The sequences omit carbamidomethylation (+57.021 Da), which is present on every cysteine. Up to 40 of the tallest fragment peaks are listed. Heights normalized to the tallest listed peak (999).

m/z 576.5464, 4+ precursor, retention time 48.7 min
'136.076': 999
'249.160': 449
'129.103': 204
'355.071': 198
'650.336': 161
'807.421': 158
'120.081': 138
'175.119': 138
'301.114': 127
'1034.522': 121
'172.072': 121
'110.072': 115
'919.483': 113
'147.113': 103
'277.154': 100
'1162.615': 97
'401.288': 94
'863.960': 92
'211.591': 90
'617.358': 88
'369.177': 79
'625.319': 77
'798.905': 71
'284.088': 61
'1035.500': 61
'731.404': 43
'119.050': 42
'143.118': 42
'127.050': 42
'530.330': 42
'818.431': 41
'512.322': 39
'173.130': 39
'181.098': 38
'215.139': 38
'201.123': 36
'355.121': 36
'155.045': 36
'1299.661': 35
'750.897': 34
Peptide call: YLGNEINSIHKDTSNSELIR, very strong, 99%
PTMs: none | Chemical formula: C98H159N29O35 | Calculated monoisotopic mass: 2302.1553 Da | Error: +0.5 ppm | Explained intensity: 72% | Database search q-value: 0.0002 | Protein match: Radical SAM-superfamily protein (CD630_11580, Q18B18) | Organism: Clostridioides difficile | Order not shown by the fragments: Y1-L2, G3-E5, N7-I9
Fragment assignments:
136.076 imm. Y
249.160 a2
650.336 y11 2+
807.421 y14 2+
175.119 y1
301.114 int(GNE)
1034.522 y9
172.072 int(GN)
110.072 imm. H
919.483 y8
277.154 b2
1162.615 y10
401.288 y3
863.960 y15 2+
617.358 y5
798.905 y14-NH3 2+
731.404 y6
530.330 y4
818.431 y7
512.322 y4-H2O
173.130 int(SI-CO)
201.123 int(SI)
1299.661 y11

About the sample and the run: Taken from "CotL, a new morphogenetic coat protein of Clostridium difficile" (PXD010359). Sample source (organism): Clostridioides difficile 630. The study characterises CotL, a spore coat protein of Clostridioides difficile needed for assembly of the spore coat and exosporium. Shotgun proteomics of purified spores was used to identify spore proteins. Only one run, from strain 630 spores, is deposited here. Recorded for this sample: strain: 630; material: spores; extract: total spore proteins, urea 8 M. Enzymatic digestion was performed using trypsin. Which instrument and fragmentation? Q Exactive HF and HCD.